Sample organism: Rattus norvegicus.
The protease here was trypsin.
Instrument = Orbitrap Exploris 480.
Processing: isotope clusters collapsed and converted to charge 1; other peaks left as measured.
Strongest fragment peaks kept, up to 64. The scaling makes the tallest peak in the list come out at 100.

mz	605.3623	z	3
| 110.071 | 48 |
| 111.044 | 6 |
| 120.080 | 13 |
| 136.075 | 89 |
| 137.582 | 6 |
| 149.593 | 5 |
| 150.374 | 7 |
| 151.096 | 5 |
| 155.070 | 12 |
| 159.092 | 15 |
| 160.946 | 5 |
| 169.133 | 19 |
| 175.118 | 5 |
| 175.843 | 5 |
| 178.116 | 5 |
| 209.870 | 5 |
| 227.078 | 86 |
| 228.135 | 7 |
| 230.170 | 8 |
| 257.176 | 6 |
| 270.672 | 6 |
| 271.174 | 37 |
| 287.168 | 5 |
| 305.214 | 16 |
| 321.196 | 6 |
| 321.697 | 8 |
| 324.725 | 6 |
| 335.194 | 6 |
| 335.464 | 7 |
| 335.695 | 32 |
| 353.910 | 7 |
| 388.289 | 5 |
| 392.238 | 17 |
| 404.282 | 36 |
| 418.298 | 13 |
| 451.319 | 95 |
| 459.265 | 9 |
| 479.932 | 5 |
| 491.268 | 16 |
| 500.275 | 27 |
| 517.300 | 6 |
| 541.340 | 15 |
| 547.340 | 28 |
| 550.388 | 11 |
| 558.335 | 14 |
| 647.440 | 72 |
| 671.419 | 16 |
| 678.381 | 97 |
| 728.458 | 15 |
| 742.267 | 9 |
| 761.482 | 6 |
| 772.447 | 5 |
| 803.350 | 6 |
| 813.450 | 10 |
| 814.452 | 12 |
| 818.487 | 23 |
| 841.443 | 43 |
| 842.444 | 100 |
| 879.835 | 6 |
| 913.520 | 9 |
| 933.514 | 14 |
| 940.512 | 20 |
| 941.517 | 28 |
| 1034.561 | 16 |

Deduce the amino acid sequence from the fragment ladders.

The precursor at m/z 605.3623 with charge 3+ has a neutral mass of 1813.065 Da.

y ions read from the C-terminal end; the starting point is water plus a proton (19.018):
y1 451.319: +432.301 = K(+304.21)
y2 550.388: +99.069 = V
y3 647.440: +97.052 = P
y4 761.482: +114.042 = N
Remaining mass between the last y ion and MH+: 1052.59 = a gap, left open

b ions in order from the N-terminus, measured from a proton (1.007):
b1 418.298: +417.291 = L/I with the terminal +304.21
b2 547.340: +129.042 = E
b3 678.381: +131.041 = M
b4 841.443: +163.062 = Y
b5 940.512: +99.069 = V

Across the two ladders, b 940.512 to the complement of y 761.482: 113.09 = L/I

Peptide matched to the spectrum: (+304.21)-LEMYVLNPVK(+304.21), computed mass 1813.067 Da. The steps do not tell L from I, so the letters chosen there are not shown by the ladders.

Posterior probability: 0.99
Interpreted peaks: Y immonium at 136.075; tag ion at 305.214; b1 at 418.298; y1 at 451.319; b2 at 547.340; y2 at 550.388; y3 at 647.440; b3 at 678.381; y4 at 761.482; a4 at 813.450; b4 at 841.443; b5 at 940.512